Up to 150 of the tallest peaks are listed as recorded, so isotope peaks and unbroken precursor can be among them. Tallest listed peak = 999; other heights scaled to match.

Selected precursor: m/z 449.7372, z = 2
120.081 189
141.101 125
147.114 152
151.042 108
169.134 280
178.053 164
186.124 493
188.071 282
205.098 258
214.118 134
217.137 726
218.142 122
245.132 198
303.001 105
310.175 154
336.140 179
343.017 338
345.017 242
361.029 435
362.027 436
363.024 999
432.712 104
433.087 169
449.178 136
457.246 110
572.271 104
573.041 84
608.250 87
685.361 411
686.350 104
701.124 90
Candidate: NVLDFYK (firm, 98%)
Chemical formula: C43H63N9O12
Backbone bonds with an ion: 5 of 6
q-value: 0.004
Protein's organism: Homo sapiens
Measured neutral mass: 897.460 Da
Residues whose order the peaks leave open: N1-V2
Peak annotations: 120.08 = Imm-F, 147.11 = y1, 186.12 = a2, 214.12 = b2, 310.18 = y2, 457.25 = y3, 572.27 = y4, 685.36 = y5

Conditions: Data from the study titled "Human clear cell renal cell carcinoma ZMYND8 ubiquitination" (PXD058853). Species: Homo sapiens. The peptides result from digestion with trypsin. Instrument of acquisition: LTQ Orbitrap Elite. Multiply charged fragments may be listed at their singly charged m/z, since the data were charge-deconvoluted.